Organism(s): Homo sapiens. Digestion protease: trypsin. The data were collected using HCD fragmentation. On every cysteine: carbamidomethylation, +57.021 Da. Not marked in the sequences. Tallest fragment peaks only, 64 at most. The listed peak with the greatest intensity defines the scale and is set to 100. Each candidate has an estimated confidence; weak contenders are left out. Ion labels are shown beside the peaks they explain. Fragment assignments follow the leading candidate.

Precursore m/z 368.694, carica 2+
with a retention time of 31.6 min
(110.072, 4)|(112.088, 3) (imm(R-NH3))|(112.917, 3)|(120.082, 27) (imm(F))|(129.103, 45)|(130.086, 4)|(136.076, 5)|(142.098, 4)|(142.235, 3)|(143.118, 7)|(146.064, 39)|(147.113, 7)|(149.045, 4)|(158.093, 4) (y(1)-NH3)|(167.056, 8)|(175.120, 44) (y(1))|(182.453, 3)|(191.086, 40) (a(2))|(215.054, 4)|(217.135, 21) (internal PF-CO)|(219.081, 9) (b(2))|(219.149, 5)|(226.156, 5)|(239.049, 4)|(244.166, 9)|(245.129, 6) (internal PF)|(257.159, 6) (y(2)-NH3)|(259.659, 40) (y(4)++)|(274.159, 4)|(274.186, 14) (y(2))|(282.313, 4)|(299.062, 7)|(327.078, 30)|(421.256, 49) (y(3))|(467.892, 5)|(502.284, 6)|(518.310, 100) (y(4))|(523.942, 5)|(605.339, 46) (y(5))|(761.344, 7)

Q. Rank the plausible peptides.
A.
1. MSPFVR (0.99)

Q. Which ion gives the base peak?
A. The peak at m/z 518.310 is y(4): the last 4 residues (PFVR), charge 1+.

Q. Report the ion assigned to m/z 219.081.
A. That's b(2) at m/z 219.081, in other words the first 2 residues (MS), charge 1+.

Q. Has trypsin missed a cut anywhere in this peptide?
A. None.

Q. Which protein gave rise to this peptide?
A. Patatin-like phospholipase domain-containing protein 6 (PNPLA6, Q8IY17), residues 634 to 639.